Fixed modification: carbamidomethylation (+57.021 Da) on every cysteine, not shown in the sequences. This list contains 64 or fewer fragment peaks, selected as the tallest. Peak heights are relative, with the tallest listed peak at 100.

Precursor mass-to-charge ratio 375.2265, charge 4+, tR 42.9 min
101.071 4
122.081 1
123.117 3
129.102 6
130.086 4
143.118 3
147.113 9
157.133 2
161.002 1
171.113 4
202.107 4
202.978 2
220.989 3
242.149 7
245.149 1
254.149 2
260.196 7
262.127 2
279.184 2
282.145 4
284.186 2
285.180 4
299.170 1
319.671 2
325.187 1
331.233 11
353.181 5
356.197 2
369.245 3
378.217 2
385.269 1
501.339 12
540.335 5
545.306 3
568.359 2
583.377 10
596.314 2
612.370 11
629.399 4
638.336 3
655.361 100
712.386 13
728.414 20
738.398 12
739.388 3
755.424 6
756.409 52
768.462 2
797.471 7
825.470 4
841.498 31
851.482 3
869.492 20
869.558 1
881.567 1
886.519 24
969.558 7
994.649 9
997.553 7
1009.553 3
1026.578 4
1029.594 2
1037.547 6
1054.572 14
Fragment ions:
mz,ion
147.113,y1 +K
260.196,y2 +L
331.233,y3 +A
501.339,y5 +GI
629.399,y6 +Q
540.335,b5
655.361,b6 +D
756.409,b7 +T
869.492,b8 +L
997.553,b9 +Q
1054.572,b10 +G
129.102,y1-H2O
130.086,y1-NH3
612.370,y6-NH3
638.336,b6-NH3
319.671,b6-NH3++
738.398,b7-H2O
739.388,b7-NH3
851.482,b8-H2O
1037.547,b10-NH3
728.414,a7
841.498,a8
969.558,a9
1026.578,a10
143.118,int. GI-CO
171.113,int. GI
242.149,int. LQ
299.170,int. LQG
101.071,Imm-Q
Top hit: RVRAGDTLQGIALK
Probability correct: 99%
Other candidates: n/a
Modifications: none
Intensity explained: 73%
Bond coverage: 9 of 13
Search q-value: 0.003
From protein: LysM and putative peptidoglycan-binding domain-containing protein 2 (LYSMD2, Q8IV50)
Location: 74-87
Observed mass: 1496.877 Da

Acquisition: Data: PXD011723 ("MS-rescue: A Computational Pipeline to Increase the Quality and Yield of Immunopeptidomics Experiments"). Species: Homo sapiens. The sample: strain: Jurkat; material: cells; health: T-cell acute lymphoblastic leukemia; treatment: lysis with sodium deoxycholate; dose: 0.25% (w/v); extract: HLA class I immunoprecipitation (W6/32); fraction: pooled odd fractions. The analysis was done without digesting the sample with a protease. Instrument of acquisition: Orbitrap Fusion Lumos.